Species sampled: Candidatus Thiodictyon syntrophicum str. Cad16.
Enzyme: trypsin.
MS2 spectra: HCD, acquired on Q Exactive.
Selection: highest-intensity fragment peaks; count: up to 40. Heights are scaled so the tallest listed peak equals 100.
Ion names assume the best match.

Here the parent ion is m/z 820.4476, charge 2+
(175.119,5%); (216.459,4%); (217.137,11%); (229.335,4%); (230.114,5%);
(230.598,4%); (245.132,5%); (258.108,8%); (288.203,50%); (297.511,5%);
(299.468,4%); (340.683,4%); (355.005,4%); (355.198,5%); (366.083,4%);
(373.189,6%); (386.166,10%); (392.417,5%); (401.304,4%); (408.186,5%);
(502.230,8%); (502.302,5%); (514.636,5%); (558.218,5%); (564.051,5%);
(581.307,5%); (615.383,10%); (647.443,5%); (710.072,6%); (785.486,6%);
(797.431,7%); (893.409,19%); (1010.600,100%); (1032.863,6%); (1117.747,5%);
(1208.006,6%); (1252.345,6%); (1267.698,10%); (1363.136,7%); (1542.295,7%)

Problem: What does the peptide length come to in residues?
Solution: It has 14 residues.

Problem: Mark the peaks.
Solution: y1 at 175.119, a2 at 217.137, QE-CO internal at 230.114, b2 at 245.132, QE internal at 258.108, y2 at 288.203, b3 at 373.189, QEQ internal at 386.166, b4 at 502.230, y4 at 502.302, y5 at 615.383, y7 at 785.486, y9 at 1010.600, y11 at 1267.698

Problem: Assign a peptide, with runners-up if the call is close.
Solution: MLQEQPQAVLVDIR
Match probability: 99%

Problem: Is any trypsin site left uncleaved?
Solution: No missed cleavages.

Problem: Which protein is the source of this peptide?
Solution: Sulfurtransferase (THSYN_26355, A0A2K8UEV7), residues 17 to 30.

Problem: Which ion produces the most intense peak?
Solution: That's y9 at m/z 1010.600, in other words the last 9 residues (PQAVLVDIR), charge 1+.